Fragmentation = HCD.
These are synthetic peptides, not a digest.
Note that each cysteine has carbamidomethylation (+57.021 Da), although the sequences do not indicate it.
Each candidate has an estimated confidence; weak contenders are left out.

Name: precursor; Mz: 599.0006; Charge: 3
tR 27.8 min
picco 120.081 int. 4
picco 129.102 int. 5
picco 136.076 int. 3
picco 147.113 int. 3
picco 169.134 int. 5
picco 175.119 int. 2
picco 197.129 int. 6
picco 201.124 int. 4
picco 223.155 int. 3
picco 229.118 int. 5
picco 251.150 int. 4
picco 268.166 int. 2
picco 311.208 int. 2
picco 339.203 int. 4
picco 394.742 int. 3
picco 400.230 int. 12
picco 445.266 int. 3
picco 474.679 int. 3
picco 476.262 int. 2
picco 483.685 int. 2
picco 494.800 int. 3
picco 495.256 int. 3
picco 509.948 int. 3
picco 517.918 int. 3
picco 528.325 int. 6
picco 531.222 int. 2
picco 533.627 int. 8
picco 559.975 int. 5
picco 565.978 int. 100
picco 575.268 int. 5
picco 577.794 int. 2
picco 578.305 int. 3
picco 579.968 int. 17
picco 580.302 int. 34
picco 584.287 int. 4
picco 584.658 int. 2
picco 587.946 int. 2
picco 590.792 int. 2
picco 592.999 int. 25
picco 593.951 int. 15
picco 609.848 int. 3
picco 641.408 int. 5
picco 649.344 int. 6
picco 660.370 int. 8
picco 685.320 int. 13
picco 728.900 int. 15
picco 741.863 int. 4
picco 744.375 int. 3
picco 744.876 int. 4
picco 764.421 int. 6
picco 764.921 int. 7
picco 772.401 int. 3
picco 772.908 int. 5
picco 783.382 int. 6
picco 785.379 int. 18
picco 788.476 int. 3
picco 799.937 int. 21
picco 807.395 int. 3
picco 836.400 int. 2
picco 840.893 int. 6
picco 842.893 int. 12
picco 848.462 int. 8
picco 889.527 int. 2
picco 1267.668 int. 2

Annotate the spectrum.
| m/z | ion |
|---|---|
| 120.081 | imm(F) |
| 169.134 | a2 |
| 175.119 | y1 |
| 197.129 | b2 |
| 268.166 | b3 |
| 311.208 | a4 |
| 339.203 | b4 |
| 394.742 | y6^2 |
| 400.230 | y3 |
| 445.266 | y7^2 |
| 476.262 | b5 |
| 494.800 | y8^2 |
| 495.256 | b10-H2O^2 |
| 509.948 | y13^3 |
| 528.325 | y4 |
| 533.627 | y14^3 |
| 565.978 | y15^3 |
| 577.794 | b11^2 |
| 592.999 | precursor-H2O^3 |
| 609.848 | y10^2 |
| 641.408 | y5 |
| 660.370 | y11^2 |
| 728.900 | y12^2 |
| 764.421 | y13^2 |
| 764.921 | y13^2 iso1 |
| 788.476 | y6 |
| 799.937 | y14^2 |
| 807.395 | b8 |
| 848.462 | y15^2 |
| 889.527 | y7 |
| 1267.668 | b12 |

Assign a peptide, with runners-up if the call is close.
  VPAAHTTEVTFLKPQR 0.99